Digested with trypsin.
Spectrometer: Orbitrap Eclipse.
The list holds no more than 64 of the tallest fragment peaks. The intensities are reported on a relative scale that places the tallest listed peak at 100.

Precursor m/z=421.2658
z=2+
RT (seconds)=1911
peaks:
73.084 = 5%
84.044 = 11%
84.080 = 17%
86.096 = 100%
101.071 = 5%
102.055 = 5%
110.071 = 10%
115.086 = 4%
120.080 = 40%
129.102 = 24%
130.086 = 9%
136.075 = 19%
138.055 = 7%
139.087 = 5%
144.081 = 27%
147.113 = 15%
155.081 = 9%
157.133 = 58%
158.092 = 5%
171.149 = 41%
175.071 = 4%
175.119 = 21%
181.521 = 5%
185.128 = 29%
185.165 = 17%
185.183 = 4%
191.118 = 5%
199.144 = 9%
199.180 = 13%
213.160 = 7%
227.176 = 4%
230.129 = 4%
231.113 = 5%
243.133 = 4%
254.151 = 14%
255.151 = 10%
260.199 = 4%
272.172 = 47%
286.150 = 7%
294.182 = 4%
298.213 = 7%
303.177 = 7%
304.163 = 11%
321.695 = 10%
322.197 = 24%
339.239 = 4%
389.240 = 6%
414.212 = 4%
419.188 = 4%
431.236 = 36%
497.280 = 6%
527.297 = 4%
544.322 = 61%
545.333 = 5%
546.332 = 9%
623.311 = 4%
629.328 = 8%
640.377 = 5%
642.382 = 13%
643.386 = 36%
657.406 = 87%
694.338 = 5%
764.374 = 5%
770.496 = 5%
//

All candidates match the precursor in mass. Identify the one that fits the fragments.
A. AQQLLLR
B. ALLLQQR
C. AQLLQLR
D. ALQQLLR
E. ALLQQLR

Option B.

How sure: 99%
Peak identities: 84.044 is Q-NH3 immonium, 86.096 is L/I immonium, 101.071 is Q immonium, 157.133 is a2, 158.092 is y1-NH3, 175.119 is y1, 185.128 is b2, 199.180 is internal LL-CO, 227.176 is internal LL, 286.150 is y2-NH3, 298.213 is b3, 303.177 is y2, 414.212 is y3-NH3, 431.236 is y3, 527.297 is y4-NH3, 544.322 is y4, 640.377 is y5-NH3, 657.406 is y5, 770.496 is y6